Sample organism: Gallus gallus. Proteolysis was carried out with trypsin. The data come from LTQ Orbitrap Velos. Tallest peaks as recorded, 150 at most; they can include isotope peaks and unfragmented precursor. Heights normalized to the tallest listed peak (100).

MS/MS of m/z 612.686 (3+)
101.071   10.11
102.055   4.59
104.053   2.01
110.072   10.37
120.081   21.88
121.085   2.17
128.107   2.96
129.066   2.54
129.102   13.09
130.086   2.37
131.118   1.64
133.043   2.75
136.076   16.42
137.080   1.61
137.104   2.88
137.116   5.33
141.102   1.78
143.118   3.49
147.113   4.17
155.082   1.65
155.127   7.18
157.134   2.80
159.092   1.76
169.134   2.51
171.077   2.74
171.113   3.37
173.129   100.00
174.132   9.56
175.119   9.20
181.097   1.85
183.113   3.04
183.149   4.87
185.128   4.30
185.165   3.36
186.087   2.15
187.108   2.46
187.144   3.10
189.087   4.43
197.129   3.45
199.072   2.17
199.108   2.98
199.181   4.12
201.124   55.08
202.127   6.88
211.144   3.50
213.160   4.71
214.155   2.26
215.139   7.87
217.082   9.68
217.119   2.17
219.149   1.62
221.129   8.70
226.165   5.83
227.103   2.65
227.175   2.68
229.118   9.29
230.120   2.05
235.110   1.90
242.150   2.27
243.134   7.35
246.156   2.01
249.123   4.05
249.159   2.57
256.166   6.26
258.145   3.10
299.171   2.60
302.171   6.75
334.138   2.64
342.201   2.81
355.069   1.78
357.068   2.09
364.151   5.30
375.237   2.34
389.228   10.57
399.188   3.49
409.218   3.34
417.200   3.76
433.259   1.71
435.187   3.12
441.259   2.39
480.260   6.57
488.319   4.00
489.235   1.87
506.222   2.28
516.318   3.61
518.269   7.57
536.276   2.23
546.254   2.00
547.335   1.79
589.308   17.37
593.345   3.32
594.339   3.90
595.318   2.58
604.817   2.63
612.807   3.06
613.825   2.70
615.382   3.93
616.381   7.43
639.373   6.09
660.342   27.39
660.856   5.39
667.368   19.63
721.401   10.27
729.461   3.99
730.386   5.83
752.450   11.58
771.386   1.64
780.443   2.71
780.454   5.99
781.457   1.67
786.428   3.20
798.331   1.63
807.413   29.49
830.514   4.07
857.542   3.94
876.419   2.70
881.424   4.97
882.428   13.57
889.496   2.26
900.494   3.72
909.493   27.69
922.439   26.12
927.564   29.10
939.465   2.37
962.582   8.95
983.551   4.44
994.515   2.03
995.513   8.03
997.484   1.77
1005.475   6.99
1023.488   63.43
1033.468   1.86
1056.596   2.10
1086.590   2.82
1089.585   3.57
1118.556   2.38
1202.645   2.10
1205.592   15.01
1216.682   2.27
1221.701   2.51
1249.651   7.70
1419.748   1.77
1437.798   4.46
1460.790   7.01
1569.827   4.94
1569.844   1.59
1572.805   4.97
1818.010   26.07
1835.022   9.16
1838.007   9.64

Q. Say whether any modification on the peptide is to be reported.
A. Modifications to report: none.

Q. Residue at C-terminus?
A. It is arginine (R).

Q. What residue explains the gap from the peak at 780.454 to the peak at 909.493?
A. The two peaks differ by 129.039; this matches glutamate (E), residue mass 129.043.

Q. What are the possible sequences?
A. {"YLRPHLEPTLQLSLR": 0.99}

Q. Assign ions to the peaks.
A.
  927.564 y8
  909.493 b7
  667.368 b5
  136.076 immonium Y
  110.072 immonium H
  101.071 immonium Q
  175.119 y1
  616.381 y5
  639.373 a5
  780.454 b6
  102.055 immonium E
  830.514 y7
  488.319 y4
  729.461 y6
  1089.585 b9-18
  249.159 a2
  375.237 y3
  1056.596 y9
  433.259 b3
  781.457 b6 isotope
  137.080 immonium Y isotope

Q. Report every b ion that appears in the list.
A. b3, b5, b6 and b7.

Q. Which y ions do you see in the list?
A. y1, y3, y4, y5, y6, y7, y8 and y9.

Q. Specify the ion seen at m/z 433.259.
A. It is b3 at m/z 433.259: the first 3 residues (YLR), charge 1+.